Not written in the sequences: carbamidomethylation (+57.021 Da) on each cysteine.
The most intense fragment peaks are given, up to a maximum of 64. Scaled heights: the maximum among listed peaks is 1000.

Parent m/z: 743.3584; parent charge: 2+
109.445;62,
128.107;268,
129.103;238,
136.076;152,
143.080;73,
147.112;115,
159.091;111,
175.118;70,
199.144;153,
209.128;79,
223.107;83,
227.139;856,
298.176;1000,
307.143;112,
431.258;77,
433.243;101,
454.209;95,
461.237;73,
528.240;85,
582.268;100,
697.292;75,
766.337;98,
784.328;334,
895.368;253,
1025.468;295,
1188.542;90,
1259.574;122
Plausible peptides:
#1 (+42.01)-IAAYLQSDQFCK, probable, 85%
#2 another sequence or form, unlikely, 15%
Modifications: acetylation on the N-terminus
Mass error: +3.6 ppm
Share of listed intensity explained: 89%
Protein match: Glutathione S-transferase Mu 3 (GSTM3, P21266)
Protein positions: 198-209
Organism: Homo sapiens
Order taken from the database: I1-A2, L5-Q6
Labelled peaks:
y1	147.112
y2	307.143
y3	454.209
y4	582.268
y5	697.292
y6	784.328
y8	1025.468
y9	1188.542
y10	1259.574
b2	227.139
b3	298.176
b4	461.237
y1-H2O	129.103
y7-NH3	895.368
b2-H2O	209.128
a1	128.107
a2	199.144
a4	433.243
int AA	143.080
Y immonium	136.076

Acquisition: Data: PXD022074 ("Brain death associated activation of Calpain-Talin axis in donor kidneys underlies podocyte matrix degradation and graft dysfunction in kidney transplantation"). Taxon: Homo sapiens. Recorded for this sample: run type: fraction series; material: kidney cortex biopsy, pooled; fraction: gel slice 19. The enzyme used for digestion was trypsin. Run on Q Exactive HF.